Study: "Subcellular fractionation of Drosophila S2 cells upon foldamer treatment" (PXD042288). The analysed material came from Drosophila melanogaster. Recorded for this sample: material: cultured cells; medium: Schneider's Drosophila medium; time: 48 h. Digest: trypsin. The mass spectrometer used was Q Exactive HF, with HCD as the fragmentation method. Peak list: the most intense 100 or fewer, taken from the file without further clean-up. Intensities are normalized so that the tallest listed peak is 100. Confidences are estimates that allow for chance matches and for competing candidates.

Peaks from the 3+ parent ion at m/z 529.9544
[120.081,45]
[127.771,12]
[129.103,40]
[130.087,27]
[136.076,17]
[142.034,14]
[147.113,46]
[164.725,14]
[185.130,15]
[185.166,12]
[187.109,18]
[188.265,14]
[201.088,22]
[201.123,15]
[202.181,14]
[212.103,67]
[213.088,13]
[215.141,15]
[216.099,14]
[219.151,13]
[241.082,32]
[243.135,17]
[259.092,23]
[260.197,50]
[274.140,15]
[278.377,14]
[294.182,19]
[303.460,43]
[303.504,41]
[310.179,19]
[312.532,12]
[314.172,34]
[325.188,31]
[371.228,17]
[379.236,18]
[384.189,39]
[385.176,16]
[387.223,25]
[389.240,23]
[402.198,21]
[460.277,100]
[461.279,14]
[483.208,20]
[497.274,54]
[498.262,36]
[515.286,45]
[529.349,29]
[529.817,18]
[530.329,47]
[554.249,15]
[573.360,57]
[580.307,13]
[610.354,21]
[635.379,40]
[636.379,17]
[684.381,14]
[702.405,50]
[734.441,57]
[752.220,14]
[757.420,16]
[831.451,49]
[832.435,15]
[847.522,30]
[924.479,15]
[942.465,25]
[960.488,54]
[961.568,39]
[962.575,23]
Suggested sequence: QSSVLIEEEIAEIK, probability 0.99
Modified residues: none
Error: +0.7 ppm
Bond coverage: 11 of 13
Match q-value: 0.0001
Organism: Drosophila melanogaster
Order taken from the database: Q1-S2, S3-V4
Annotated peaks: 129.10 = y1-H2O; 130.09 = y1-NH3; 147.11 = y1; 185.13 = internal IA; 187.11 = internal SV; 201.09 = internal AE; 215.14 = internal IE-CO; 216.10 = b2; 241.08 = internal EE-H2O; 243.14 = internal IE; 259.09 = internal EE; 260.20 = y2; 274.14 = internal SSV; 314.17 = internal EIA; 371.23 = y3-H2O; 384.19 = b4-H2O; 385.18 = b4-NH3; 387.22 = internal SSVL; 389.24 = y3; 402.20 = b4; 460.28 = y4; 461.28 = y4 iso1; 497.27 = b5-H2O; 498.26 = b5-NH3; 515.29 = b5; 573.36 = y5; 610.35 = b6-H2O; 702.41 = y6; 757.42 = b7; 831.45 = y7; 942.47 = y8-H2O; 960.49 = y8